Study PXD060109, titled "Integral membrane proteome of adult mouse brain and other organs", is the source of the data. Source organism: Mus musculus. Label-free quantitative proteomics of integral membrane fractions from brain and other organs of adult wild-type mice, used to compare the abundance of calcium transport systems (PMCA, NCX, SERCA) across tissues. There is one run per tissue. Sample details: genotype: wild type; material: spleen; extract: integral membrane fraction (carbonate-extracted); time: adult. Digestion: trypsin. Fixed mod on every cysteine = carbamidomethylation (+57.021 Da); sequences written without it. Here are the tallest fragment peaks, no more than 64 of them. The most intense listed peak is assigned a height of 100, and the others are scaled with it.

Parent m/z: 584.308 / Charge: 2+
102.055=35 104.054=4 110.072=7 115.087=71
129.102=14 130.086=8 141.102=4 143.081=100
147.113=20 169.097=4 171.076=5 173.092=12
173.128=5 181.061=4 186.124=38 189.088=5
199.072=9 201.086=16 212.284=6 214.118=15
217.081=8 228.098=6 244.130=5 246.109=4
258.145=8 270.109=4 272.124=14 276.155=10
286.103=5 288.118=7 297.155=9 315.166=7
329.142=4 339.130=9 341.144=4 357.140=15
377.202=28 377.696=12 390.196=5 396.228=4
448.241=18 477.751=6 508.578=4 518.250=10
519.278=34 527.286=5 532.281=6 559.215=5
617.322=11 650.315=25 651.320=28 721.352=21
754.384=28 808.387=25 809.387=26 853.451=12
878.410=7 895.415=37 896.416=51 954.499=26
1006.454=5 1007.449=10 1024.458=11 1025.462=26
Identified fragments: a2 at 186.12 | imm E at 102.06 | y7 at 754.38 | y9 at 954.50 | y1 at 147.11 | b2 at 214.12 | y1-H2O at 129.10 | y7^2+ at 377.70 | y8 at 853.45 | y6 at 617.32 | y5 at 518.25 | y2 at 276.16 | b3-H2O at 297.16 | y2-H2O at 258.15 | y1-NH3 at 130.09 | b3 at 315.17 | imm H at 110.07 | y9^2+ at 477.75 | y4 at 390.20 | y10^2+ at 527.29 | b4-H2O at 396.23
Leading candidate: NVTVHVQGGEK (0.99)
Bond coverage: 9 of 10
Taxon: Mus musculus
Precursor neutral mass: 1166.601 Da
Likely co-fragmented peptide: AAESSAMAATEK (2+), giving b2 at 143.08 | b3 at 272.12 | y3 at 377.20 | y4 at 448.24 | y5 at 519.28 | y6 at 650.32 | y7 at 721.35 | y8 at 808.39 | y9 at 895.42 | y10 at 1024.46